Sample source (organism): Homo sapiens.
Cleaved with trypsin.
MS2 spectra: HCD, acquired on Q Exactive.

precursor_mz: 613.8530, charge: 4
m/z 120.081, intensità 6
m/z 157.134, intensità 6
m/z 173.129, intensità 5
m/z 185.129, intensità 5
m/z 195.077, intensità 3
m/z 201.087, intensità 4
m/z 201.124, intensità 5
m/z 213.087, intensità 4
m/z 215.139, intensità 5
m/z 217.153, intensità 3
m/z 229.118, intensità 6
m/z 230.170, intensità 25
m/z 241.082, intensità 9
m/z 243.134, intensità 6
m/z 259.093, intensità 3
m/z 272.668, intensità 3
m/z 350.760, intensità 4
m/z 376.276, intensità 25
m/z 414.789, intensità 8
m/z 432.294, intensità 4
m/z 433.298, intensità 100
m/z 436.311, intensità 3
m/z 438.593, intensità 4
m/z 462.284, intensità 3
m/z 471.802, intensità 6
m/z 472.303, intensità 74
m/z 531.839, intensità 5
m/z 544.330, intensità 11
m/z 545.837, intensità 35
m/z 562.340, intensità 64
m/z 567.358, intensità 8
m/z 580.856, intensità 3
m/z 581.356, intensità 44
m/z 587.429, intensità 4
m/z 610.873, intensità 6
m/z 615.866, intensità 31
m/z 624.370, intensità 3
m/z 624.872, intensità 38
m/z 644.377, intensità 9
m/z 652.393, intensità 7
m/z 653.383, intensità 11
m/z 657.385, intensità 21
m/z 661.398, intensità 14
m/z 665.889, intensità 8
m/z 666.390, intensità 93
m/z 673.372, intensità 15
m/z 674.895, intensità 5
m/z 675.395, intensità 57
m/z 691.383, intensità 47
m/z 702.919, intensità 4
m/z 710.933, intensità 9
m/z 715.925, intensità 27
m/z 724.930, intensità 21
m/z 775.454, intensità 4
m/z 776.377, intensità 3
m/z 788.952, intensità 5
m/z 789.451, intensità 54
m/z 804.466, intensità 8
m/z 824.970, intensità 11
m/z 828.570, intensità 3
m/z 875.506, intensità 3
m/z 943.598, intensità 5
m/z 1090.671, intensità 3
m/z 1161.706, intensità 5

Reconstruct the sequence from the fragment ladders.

The neutral mass is 2451.383 Da for the 4+ precursor at m/z 613.8530.

In the y series, reading runs from the C-terminus and begins at water plus a proton (19.018):
y1 376.276: +357.258 = K(+229.16)
y2 433.298: +57.022 = G
y3 562.340: +129.042 = E
y4 691.383: +129.043 = E
y5 804.466: +113.083 = L/I
y6 875.506: +71.040 = A
From: last y ion; to: whole peptide (MH+); difference: 1576.88 = an unread stretch

b ladder, read from the N-terminal end, beginning with a proton (1.007):
b1 587.429: +586.422 = K(+229.16) with the terminal +229.16
b3 828.570: +241.141 = perhaps L/I + Q (order unknown)
b4 943.598: +115.028 = D
b5 1090.671: +147.073 = F
b6 1161.706: +71.035 = A

Across the two ladders, b 1161.706 to the complement of y 875.506: 416.19 = an unread stretch

Together the steps give (tmt)-K(tmt)(241.141 Da)DFA(416.19 Da)ALEEGK(tmt), with each open stretch written as its mass. I and L are not distinguished.

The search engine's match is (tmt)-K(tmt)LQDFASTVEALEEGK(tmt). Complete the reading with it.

LQ accounts for the 241.141 gap (calc. 241.143).
STVE accounts for the 416.19 gap (calc. 416.191).
The whole peptide comes to 2451.383 Da, against 2451.383 measured.

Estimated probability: 99%
Peaks accounted for: 120.08 -> immonium F, 157.13 -> int. AL-CO, 173.13 -> int. TV-CO, 185.13 -> int. AL, 201.09 -> int. EA, 201.12 -> int. TV, 215.14 -> int. LE-CO, 217.15 -> y2²⁺, 229.12 -> int. VE, 230.17 -> cleaved tag, 241.08 -> int. EE-H2O, 243.13 -> int. LE, 259.09 -> int. EE, 272.67 -> y3-H2O²⁺, 350.76 -> b2²⁺, 376.28 -> y1, 414.79 -> b3²⁺, 433.30 -> y2, 472.30 -> b4²⁺, 544.33 -> y3-H2O, 545.84 -> b5²⁺, 562.34 -> y3, 581.36 -> b6²⁺, 587.43 -> b1, 615.87 -> b7-H2O²⁺, 624.87 -> b7²⁺, 666.39 -> b8-H2O²⁺, 673.37 -> y4-H2O, 675.40 -> b8²⁺, 691.38 -> y4, 715.93 -> b9-H2O²⁺, 724.93 -> b9²⁺, 789.45 -> b10²⁺, 804.47 -> y5, 824.97 -> b11²⁺, 828.57 -> b3, 875.51 -> y6, 943.60 -> b4, 1090.67 -> b5, 1161.71 -> b6